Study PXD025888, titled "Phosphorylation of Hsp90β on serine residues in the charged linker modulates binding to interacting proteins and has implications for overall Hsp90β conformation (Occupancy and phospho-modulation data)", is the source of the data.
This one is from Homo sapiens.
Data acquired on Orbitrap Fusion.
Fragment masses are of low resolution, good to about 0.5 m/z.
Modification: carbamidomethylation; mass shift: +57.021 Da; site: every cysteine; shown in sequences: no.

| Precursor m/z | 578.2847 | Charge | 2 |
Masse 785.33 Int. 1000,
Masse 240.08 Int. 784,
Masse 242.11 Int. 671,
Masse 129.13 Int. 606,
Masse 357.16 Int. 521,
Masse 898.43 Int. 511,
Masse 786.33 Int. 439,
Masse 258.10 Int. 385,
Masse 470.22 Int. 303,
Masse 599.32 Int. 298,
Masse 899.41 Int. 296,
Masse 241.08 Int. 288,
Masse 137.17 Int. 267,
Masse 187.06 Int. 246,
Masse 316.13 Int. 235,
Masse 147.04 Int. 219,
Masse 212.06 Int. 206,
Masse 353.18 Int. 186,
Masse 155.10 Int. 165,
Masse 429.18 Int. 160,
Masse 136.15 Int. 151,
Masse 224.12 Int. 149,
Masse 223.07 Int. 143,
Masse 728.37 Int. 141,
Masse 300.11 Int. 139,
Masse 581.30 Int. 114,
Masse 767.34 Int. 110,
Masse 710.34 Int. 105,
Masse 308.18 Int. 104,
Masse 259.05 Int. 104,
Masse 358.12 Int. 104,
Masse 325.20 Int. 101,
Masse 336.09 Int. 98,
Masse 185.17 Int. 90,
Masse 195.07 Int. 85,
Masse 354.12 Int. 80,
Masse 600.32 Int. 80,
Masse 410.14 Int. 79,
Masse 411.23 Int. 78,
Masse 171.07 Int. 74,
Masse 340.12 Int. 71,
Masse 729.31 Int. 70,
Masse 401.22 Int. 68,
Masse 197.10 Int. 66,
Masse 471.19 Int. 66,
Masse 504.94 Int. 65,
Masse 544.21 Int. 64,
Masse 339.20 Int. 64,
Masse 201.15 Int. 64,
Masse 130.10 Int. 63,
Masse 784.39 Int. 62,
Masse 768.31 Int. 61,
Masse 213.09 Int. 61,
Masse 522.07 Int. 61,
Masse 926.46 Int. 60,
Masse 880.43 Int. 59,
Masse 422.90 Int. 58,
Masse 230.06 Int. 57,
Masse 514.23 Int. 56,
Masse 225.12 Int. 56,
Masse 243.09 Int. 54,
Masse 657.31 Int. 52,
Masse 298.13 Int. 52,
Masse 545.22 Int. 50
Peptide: EQLGEEIDSK[+8.0142] (99%)
Molecular formula: C41[13C]6H78N10[15N]2O21
Monoisotopic mass: 1154.5546 Da
Error: +0.2 ppm
Matched intensity: 64%
Cleavages seen: 8 of 9
Source protein: Nucleolar RNA helicase 2 (DDX21, Q9NR30)
Taxon: Homo sapiens
Observed mass: 1154.555 Da
Ion assignments: y1 155.10 | y2 242.11 | y3 357.16 | y4 470.22 | y5 599.32 | y5++ 300.11 | y6 728.37 | y7 785.33 | y8 898.43 | b2 258.10 | y1-H2O 137.17 | y2-H2O 224.12 | y3-H2O 339.20 | y3-NH3 340.12 | y5-H2O 581.30 | y6-H2O 710.34 | y7-H2O 767.34 | y8-H2O 880.43 | b2-H2O 240.08 | b3-H2O 353.18 | b4-H2O 410.14 | a2 230.06 | y3 M+1 358.12 | y4 M+1 471.19 | y5 M+1 600.32 | y6 M+1 729.31 | y7 M+1 786.33 | y8 M+1 899.41